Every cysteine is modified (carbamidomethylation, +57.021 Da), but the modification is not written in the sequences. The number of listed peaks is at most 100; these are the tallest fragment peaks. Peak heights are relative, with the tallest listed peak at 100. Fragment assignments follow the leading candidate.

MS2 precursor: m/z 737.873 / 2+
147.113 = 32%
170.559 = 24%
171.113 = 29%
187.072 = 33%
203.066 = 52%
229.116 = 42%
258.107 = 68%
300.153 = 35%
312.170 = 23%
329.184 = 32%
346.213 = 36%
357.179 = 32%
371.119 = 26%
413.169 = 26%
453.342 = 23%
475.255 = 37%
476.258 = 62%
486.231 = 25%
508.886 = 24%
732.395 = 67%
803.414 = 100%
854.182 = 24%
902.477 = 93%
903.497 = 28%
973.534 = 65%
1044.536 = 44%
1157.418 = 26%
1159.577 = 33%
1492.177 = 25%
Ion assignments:
147.113,y_1
171.113,int(AV)
187.072,int(DA)
203.066,b_2
258.107,int(DAA)
329.184,y_3-NH3
346.213,y_3
357.179,int(DAAV)
413.169,b_4-H2O
475.255,y_4
732.395,y_7
803.414,y_8
902.477,y_9
973.534,y_10
1159.577,y_12
Potential peptides:
* SDIDAAVASAVEAQK (99%)
Calculated mass: 1473.7311 Da
Stretches of unproven order: S1-D2, D4-A5, S9-V11, A13-Q14

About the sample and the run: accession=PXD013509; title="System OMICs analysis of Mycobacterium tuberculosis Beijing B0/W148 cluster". The sample is from Mycobacterium tuberculosis. Peptides were produced with trypsin as the protease. Tandem mass spectra were obtained on Q Exactive.